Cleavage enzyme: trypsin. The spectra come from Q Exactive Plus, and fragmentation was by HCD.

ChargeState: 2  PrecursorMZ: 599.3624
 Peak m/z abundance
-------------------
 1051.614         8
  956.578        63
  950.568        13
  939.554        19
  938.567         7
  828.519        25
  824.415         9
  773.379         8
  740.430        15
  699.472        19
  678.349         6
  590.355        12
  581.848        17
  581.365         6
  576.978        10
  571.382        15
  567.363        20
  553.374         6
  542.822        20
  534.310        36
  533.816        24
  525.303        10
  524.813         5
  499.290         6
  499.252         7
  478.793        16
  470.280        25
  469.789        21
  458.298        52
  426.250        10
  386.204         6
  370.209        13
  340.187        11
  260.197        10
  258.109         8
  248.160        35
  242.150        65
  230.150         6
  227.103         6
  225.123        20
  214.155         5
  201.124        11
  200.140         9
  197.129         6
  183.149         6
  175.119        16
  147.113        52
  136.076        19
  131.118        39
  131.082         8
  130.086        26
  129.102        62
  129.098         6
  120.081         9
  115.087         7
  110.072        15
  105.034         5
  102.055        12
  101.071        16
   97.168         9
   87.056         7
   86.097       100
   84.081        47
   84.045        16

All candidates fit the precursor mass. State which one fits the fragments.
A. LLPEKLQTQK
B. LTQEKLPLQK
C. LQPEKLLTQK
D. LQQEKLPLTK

Option D, LQQEKLPLTK. Matched b and y ions by option: 4 for A, 3 for B, 6 for C and 15 for D.

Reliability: near certain, 99%
Fragment assignments:
  86.097 imm. L/I
  242.150 b2
  956.578 y8
  129.102 y1-H2O
  147.113 y1
  458.298 y4
  84.081 imm. K-NH3
  534.310 y9-NH3^2
  248.160 y2
  130.086 y1-NH3
  470.280 y8-NH3^2
  828.519 y7
  533.816 y9-H2O^2
  469.789 y8-H2O^2
  225.123 b2-NH3
  542.822 y9^2
  939.554 y8-NH3
  699.472 y6
  101.071 imm. Q
  478.793 y8^2
  84.045 imm. E-H2O
  740.430 b6
  571.382 y5
  370.209 b3
  950.568 b8
  590.355 precursor-H2O^2
  102.055 imm. E
  1051.614 b9
  258.109 int(QE)
  499.252 b4
  938.567 y8-H2O
  230.150 y2-H2O
  386.204 int(QEK)
  553.374 y5-H2O
  499.290 int(QEKL)
  214.155 a2